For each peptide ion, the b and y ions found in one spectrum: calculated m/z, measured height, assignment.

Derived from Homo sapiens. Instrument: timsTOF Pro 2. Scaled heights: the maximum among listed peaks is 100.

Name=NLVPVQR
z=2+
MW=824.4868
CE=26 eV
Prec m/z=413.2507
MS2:
(303.178 m/z, 21) y2
(402.246 m/z, 11) y3
(499.299 m/z, 100) y4
(598.367 m/z, 28) y5
(711.451 m/z, 12) y6

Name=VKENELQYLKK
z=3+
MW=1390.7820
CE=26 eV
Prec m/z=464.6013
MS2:
(275.208 m/z, 46) y2
(300.653 m/z, 51) b5^2
(357.213 m/z, 54) b3
(388.292 m/z, 67) y3
(471.256 m/z, 12) b4
(518.295 m/z, 27) y8^2
(551.355 m/z, 91) y4
(600.299 m/z, 23) b5
(679.414 m/z, 100) y5
(713.383 m/z, 42) b6
(792.498 m/z, 12) y6
(841.441 m/z, 56) b7

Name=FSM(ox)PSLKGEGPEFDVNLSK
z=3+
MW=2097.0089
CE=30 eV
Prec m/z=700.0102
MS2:
(347.229 m/z, 75) y3
(382.143 m/z, 52) b3
(461.272 m/z, 63) y4
(524.769 m/z, 97) y9^2
(553.280 m/z, 93) y10^2
(560.340 m/z, 24) y5
(566.228 m/z, 100) b5
(617.801 m/z, 40) y11^2
(638.798 m/z, 88) b12^2
(675.367 m/z, 76) y6
(679.312 m/z, 23) b6
(710.359 m/z, 40) y13^2
(766.901 m/z, 26) y14^2
(807.407 m/z, 34) b7
(822.436 m/z, 58) y7
(858.944 m/z, 93) y16^2
(864.428 m/z, 22) b8
(932.461 m/z, 24) y17^2
(932.943 m/z, 49) b17^2
(951.478 m/z, 22) y8
(975.977 m/z, 37) y18^2
(976.459 m/z, 45) b18^2
(1048.531 m/z, 31) y9
(1050.492 m/z, 28) b10
(1105.552 m/z, 38) y10
(1234.595 m/z, 25) y11
(1276.588 m/z, 33) b12

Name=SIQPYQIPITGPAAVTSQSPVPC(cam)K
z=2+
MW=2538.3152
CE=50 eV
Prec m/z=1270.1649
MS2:
(329.182 m/z, 100) b3
(404.196 m/z, 34) y3
(503.265 m/z, 23) y4
(589.298 m/z, 73) b5
(717.357 m/z, 37) b6
(830.441 m/z, 35) b7
(1173.593 m/z, 16) y11
(1198.647 m/z, 19) b11
(1341.683 m/z, 35) y13
(1398.705 m/z, 45) y14
(1437.774 m/z, 48) b14
(1612.836 m/z, 16) y16

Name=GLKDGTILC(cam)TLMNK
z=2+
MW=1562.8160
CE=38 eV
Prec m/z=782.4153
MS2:
(261.156 m/z, 27) y2
(299.208 m/z, 17) b3
(392.196 m/z, 77) y3
(414.235 m/z, 33) b4
(471.256 m/z, 19) b5
(505.280 m/z, 39) y4
(572.304 m/z, 42) b6
(606.328 m/z, 81) y5
(685.388 m/z, 79) b7
(766.359 m/z, 14) y6
(798.472 m/z, 52) b8
(879.443 m/z, 100) y7
(958.503 m/z, 7) b9
(992.527 m/z, 6) y8
(1059.550 m/z, 25) b10
(1093.574 m/z, 7) y9
(1150.596 m/z, 20) y10
(1172.634 m/z, 28) b11
(1265.623 m/z, 49) y11
(1303.675 m/z, 14) b12
(1393.718 m/z, 34) y12
(1417.718 m/z, 26) b13

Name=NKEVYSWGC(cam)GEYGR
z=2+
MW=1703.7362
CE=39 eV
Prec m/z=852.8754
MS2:
(372.188 m/z, 73) b3
(395.204 m/z, 16) y3
(471.256 m/z, 51) b4
(581.268 m/z, 19) y5
(634.320 m/z, 68) b5
(798.320 m/z, 48) y7
(984.399 m/z, 38) y8
(1071.431 m/z, 33) y9
(1234.495 m/z, 87) y10
(1310.547 m/z, 86) b11
(1333.563 m/z, 100) y11
(1462.606 m/z, 17) y12

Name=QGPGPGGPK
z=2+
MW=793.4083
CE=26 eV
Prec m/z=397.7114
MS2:
(244.166 m/z, 34) y2
(301.187 m/z, 59) y3
(358.208 m/z, 86) y4
(455.261 m/z, 70) y5
(512.283 m/z, 63) y6
(609.336 m/z, 100) y7
(648.310 m/z, 24) b8
(666.357 m/z, 47) y8

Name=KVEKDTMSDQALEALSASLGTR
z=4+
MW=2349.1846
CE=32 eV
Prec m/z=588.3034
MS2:
(333.188 m/z, 99) y3
(446.272 m/z, 36) y4
(517.745 m/z, 72) b9^2
(533.304 m/z, 100) y5
(581.774 m/z, 84) b10^2
(604.341 m/z, 30) y6
(617.293 m/z, 31) b11^2
(691.373 m/z, 53) y7
(701.383 m/z, 37) b6
(919.455 m/z, 11) b8
(1034.482 m/z, 13) b9
(1162.541 m/z, 46) b10
(1188.658 m/z, 24) y12
(1233.578 m/z, 26) b11

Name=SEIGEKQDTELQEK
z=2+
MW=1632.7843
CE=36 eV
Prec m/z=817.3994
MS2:
(276.155 m/z, 32) y2
(404.214 m/z, 26) y3
(516.230 m/z, 58) b5
(644.325 m/z, 100) b6
(747.388 m/z, 13) y6
(862.415 m/z, 34) y7
(990.474 m/z, 54) y8
(1117.501 m/z, 14) b10
(1118.569 m/z, 32) y9
(1230.585 m/z, 14) b11
(1304.633 m/z, 32) y11
(1417.717 m/z, 26) y12

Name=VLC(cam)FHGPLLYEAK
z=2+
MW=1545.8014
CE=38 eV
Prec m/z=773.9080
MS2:
(347.193 m/z, 32) y3
(373.190 m/z, 47) b3
(520.259 m/z, 32) b4
(657.318 m/z, 100) b5
(714.339 m/z, 15) b6
(833.477 m/z, 15) y7
(890.498 m/z, 30) y8
(924.476 m/z, 58) b8
(1027.557 m/z, 61) y9
(1037.560 m/z, 39) b9
(1174.625 m/z, 42) y10
(1200.623 m/z, 74) b10
(1329.666 m/z, 14) b11
(1334.656 m/z, 51) y11

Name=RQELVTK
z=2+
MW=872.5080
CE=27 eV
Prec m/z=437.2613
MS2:
(248.160 m/z, 25) y2
(285.167 m/z, 14) b2
(347.229 m/z, 2) y3
(414.210 m/z, 84) b3
(460.313 m/z, 7) y4
(527.294 m/z, 100) b4
(589.356 m/z, 4) y5
(626.362 m/z, 82) b5
(717.414 m/z, 3) y6
(727.410 m/z, 19) b6

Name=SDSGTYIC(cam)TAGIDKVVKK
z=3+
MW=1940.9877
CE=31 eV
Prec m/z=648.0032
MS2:
(203.066 m/z, 82) b2
(275.208 m/z, 100) y2
(290.098 m/z, 35) b3
(374.276 m/z, 14) y3
(443.790 m/z, 53) y8^2
(473.345 m/z, 14) y4
(479.308 m/z, 60) y9^2
(601.440 m/z, 26) y5
(609.847 m/z, 46) y11^2
(666.389 m/z, 68) y12^2
(716.466 m/z, 77) y6
(747.921 m/z, 51) y13^2
(798.445 m/z, 14) y14^2
(826.956 m/z, 84) y15^2
(870.472 m/z, 52) y16^2
(886.572 m/z, 17) y8
(927.985 m/z, 11) y17^2
(957.609 m/z, 11) y9
(1058.657 m/z, 11) y10
(1218.688 m/z, 27) y11